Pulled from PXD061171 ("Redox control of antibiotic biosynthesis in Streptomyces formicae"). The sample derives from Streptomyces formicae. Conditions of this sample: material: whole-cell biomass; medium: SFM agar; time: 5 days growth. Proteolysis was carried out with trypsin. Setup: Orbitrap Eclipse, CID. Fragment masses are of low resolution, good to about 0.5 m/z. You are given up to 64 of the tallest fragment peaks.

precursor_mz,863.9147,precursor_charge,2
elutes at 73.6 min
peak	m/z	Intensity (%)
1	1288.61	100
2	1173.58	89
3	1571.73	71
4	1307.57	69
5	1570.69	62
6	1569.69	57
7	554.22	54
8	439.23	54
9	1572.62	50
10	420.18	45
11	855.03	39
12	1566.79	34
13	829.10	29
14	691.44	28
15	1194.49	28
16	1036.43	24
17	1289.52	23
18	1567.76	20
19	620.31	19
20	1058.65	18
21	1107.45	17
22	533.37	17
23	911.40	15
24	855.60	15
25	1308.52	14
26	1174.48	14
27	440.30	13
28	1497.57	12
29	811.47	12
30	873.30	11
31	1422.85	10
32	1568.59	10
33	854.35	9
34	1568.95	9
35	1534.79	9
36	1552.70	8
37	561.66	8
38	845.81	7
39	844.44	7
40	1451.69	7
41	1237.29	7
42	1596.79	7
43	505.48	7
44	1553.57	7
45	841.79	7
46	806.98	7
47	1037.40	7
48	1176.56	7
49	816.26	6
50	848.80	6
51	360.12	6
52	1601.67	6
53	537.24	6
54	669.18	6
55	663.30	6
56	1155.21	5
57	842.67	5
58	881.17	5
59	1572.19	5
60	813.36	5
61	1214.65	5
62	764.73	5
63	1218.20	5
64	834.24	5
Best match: [TMTpro]-DLSAYGFDDYTR
Est. probability: 0.99
Modified residues: a TMTpro tag on the N-terminus | Calculated mass: 1725.8171 Da | Mass error: -1.3 ppm | Cleavages seen: 11 of 11 | Observed mass: 1725.815 Da
Explained peaks:
420.18  b(1)
439.23  y(3)
440.30  y(3) M+1
533.37  b(2)
537.24  y(4)-NH3
554.22  y(4)
620.31  b(3)
663.30  a(4)
669.18  y(5)
691.44  b(4)
816.26  y(6)
854.35  b(5)
855.03  prec-H2O++
873.30  y(7)
911.40  b(6)
1036.43  y(8)
1037.40  y(8) M+1
1058.65  b(7)
1107.45  y(9)
1173.58  b(8)
1174.48  b(8) M+1
1176.56  y(10)-H2O
1194.49  y(10)
1288.61  b(9)
1289.52  b(9) M+1
1307.57  y(11)
1308.52  y(11) M+1
1451.69  b(10)
1534.79  b(11)-H2O
1552.70  b(11)
1553.57  b(11) M+1